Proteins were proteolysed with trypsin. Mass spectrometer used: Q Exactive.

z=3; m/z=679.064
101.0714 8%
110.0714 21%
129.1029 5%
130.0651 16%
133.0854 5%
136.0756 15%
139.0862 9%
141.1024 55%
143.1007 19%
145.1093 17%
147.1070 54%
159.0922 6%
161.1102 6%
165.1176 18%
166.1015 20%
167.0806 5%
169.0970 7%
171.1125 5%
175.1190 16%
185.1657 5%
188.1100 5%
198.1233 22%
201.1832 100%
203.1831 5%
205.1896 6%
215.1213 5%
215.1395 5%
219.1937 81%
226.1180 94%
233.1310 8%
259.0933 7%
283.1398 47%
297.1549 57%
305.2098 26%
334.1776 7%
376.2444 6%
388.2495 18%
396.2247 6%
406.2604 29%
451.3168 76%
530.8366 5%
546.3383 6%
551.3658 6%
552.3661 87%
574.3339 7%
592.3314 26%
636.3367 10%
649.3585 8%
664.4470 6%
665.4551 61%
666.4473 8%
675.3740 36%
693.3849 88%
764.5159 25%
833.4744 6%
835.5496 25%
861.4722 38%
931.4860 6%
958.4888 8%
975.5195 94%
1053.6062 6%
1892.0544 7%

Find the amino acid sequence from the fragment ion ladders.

The precursor m/z of 679.064 at charge 3+ translates to a neutral mass of 2034.170 Da.

y-ion ladder, read starting at the C-terminus, from H2O plus a proton (19.018):
y1 451.3168: +432.2990 = K(+304.21)
y2 552.3661: +101.0493 = T
y3 665.4551: +113.0890 = L/I
y4 764.5159: +99.0608 = V
y5 835.5496: +71.0337 = A
From the last y ion to the whole peptide (MH+): 1199.63 = residues left unassigned

b series, read from the N-terminus, beginning at a proton (1.007):
b1 406.2604: +405.2531 = T with the terminal +304.21
b2 592.3314: +186.0710 = W
b3 693.3849: +101.0535 = T
b5 861.4722: +168.0873 = maybe A + P; order not shown
b6 975.5195: +114.0473 = N

From b 975.5195, y 835.5496 and the neutral mass: 225.12 = maybe P + Q; order not shown

Reading, N- to C-terminus: [iTRAQ8plex]-TWT<gap 168.0873>N<gap 225.12>AVLTK[iTRAQ8plex] (unresolved stretches are given as masses). Mass does not tell L from I, so L stands for either.

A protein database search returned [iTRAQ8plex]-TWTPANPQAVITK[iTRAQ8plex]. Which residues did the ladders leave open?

168.0873: PA, 168.090 by calculation
225.12: PQ, 225.111 by calculation
Its calculated mass is 2034.172 Da, and the precursor gives 2034.170.

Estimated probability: 99%
Peaks accounted for: 226.12 internal-PQ; 975.52 b6; 693.38 b3; 552.37 y2; 451.32 y1; 665.46 y3; 297.15 internal-PQA; 141.10 internal-PA-CO; 283.14 internal-PAN; 861.47 b5; 675.37 b3-H2O; 406.26 b1; 592.33 b2; 305.21 intact tag; 835.55 y5; 764.52 y4; 198.12 internal-PQ-CO; 101.07 imm. Q; 958.49 b6-NH3; 169.10 internal-PA; 574.33 b2-H2O; 833.47 a5; 396.22 internal-PQAV; 159.09 imm. W; 215.14 internal-IT; 530.84 y7^2; 171.11 internal-AV